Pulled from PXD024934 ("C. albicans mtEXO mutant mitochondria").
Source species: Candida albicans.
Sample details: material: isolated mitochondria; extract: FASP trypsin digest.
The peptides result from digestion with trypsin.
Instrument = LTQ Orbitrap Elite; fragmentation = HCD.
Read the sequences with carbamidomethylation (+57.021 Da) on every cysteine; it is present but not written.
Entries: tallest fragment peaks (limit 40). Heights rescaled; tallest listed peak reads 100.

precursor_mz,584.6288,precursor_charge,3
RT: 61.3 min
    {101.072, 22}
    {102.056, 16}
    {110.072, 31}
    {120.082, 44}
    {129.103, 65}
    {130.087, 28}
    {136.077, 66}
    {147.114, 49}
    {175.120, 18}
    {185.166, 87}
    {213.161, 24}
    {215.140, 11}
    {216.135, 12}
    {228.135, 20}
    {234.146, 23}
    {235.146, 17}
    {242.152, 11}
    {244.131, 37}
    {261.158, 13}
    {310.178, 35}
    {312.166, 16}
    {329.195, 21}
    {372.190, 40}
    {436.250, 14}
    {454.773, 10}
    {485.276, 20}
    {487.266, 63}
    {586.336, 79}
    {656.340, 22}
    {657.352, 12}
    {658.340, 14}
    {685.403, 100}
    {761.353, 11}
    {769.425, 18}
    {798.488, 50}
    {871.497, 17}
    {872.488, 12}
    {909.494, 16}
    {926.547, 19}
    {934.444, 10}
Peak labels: [(185.166, "a(2)"), (136.077, "imm Y"), (129.103, "y(1)-H2O"), (147.114, "y(1)"), (120.082, "imm F"), (310.178, "y(2)"), (110.072, "imm H"), (130.087, "y(1)-NH3"), (213.161, "b(2)"), (102.056, "imm E"), (761.353, "y(13)-H2O^2")]
Peptide matches:
1. LVEETGHNSNFTLYK - 60%
Further peaks fit a co-eluting peptide: SGVQIVVGTPGR, 2+, precursor 585.34. Ions: y(1) 175.120, b(3) 244.131, y(3) 329.195, b(4) 372.190, b(5) 485.276, y(5) 487.266, y(7) 685.403, y(8) 798.488, y(9) 926.547